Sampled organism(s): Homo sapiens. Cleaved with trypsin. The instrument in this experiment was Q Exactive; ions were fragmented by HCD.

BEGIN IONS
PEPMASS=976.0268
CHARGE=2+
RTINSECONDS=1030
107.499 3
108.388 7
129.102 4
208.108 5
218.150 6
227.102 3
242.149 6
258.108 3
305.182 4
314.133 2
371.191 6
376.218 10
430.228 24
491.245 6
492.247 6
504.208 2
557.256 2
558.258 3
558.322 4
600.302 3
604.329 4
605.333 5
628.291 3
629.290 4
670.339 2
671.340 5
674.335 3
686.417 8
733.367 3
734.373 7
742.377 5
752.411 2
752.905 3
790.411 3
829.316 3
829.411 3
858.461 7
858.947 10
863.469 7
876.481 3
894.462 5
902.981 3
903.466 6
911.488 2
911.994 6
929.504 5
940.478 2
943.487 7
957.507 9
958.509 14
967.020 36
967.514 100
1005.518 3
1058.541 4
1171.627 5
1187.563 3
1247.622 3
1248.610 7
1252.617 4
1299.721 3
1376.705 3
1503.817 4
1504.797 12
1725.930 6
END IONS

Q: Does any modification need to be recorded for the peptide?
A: No, nothing to report.

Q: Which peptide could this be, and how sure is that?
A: QPPESLKLEAGDKKPDAK (0.99)

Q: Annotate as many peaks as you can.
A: y1-H2O 129.102, b2-H2O 208.108, y2 218.150, int. PE 227.102, int. EAG 258.108, int. PES 314.133, int. LEAG 371.191, y4 430.228, y5 558.322, y6 686.417, b14-H2O^2 752.411, b14-NH3^2 752.905, y8 858.461, b16-NH3^2 858.947, y16^2 863.469, b8-NH3 876.481, b17-NH3^2 894.462, y9-H2O 911.488, y17^2 911.994, y9 929.504, precursor-H2O^2 967.020, precursor-NH3^2 967.514, b9-NH3 1005.518, y10 1058.541, y11 1171.627, b12-H2O 1247.622, b12-NH3 1248.610, y12 1299.721, b13-NH3 1376.705, b14-H2O 1503.817, b14-NH3 1504.797, y16 1725.930

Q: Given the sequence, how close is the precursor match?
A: The computed m/z is 976.0284; the error is therefore -1.6 ppm.

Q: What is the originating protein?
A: NADH dehydrogenase [ubiquinone] iron-sulfur protein 3, mitochondrial (NDUFS3, O75489), residues 247 to 264.

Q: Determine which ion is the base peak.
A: The ion precursor-NH3^2 accounts for m/z 967.514: the whole peptide after loss of ammonia.

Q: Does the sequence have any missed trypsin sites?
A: n = 2; after K7 and K13.